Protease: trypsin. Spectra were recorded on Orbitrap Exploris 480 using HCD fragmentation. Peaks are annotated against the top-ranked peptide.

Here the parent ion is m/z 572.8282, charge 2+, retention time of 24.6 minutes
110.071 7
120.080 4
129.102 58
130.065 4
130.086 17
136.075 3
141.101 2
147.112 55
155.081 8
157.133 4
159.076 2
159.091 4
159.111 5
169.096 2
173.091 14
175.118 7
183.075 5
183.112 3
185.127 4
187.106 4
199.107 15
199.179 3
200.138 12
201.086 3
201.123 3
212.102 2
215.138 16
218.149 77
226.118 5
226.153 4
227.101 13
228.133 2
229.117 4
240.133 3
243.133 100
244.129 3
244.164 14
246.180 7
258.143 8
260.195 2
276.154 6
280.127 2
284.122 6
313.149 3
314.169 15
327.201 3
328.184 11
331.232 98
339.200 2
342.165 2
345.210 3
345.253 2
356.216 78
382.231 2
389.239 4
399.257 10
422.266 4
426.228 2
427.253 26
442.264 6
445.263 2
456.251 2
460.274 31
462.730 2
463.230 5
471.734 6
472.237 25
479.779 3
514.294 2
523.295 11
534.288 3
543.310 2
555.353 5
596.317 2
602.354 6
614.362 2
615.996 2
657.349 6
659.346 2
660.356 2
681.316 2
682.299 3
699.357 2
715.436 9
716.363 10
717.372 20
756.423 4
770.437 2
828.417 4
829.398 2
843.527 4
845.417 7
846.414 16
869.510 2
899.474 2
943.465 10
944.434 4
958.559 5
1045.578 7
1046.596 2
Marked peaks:
147.11,y1
276.15,y2
389.24,y3
602.35,y5
715.44,y6
843.53,y7
422.27,y7^2+
958.56,y8
479.78,y8^2+
1045.58,y9
523.30,y9^2+
187.11,b2
543.31,b5
657.35,b6
756.42,b7
869.51,b8
129.10,y1-H2O
130.09,y1-NH3
258.14,y2-H2O
514.29,y9-H2O^2+
169.10,b2-H2O
284.12,b3-H2O
159.11,a2
Leading candidate: VSDKINVLEK
Estimated confidence: secure, 99%
Other contenders: n/a
Chemical formula: C50H89N13O17; Mass error: -7.1 ppm; Matched intensity: 22%; Bond coverage: 9 of 9; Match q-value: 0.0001